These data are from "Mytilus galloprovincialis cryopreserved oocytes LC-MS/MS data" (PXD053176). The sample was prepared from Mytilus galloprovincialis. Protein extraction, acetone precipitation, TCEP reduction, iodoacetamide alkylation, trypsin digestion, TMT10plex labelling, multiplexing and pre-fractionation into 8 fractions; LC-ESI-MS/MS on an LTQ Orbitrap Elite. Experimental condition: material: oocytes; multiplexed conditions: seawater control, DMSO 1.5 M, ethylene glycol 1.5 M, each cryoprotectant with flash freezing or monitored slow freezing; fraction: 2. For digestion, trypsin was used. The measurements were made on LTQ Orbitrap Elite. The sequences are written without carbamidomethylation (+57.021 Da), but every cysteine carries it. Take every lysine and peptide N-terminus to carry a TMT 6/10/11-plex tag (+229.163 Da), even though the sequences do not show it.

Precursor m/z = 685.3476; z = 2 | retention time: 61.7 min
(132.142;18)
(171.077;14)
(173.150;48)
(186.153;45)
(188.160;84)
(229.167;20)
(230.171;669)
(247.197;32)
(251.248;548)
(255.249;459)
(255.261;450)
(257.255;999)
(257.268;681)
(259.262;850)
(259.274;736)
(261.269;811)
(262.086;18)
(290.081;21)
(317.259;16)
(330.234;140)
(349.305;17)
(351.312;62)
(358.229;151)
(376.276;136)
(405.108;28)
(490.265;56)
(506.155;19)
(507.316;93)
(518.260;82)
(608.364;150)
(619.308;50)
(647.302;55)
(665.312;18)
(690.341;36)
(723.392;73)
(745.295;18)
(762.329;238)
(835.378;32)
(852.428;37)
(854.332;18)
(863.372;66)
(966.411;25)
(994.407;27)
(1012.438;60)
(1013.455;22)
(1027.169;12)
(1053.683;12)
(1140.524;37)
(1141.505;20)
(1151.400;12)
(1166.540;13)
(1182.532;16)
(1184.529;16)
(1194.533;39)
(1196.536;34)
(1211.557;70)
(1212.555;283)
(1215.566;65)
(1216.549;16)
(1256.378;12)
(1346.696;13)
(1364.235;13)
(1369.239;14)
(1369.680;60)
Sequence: QCEN(deam)TMK 0.99
Modifications: deamidation on N4; Molecular formula: C50[13C]8H98N12[15N]2O19S2; Theoretical neutral mass: 1368.6783 Da; Cleavages seen: 6 of 6; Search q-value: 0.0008; Measured neutral mass: 1368.681 Da; Order taken from the database: none
Explained peaks:
230.171: cleaved tag
330.234: a1
358.229: b1
376.276: y1
490.265: a2
507.316: y2
518.260: b2
608.364: y3
619.308: a3
647.302: b3
723.392: y4
762.329: b4
835.378: a5
852.428: y5
863.372: b5
1369.680: p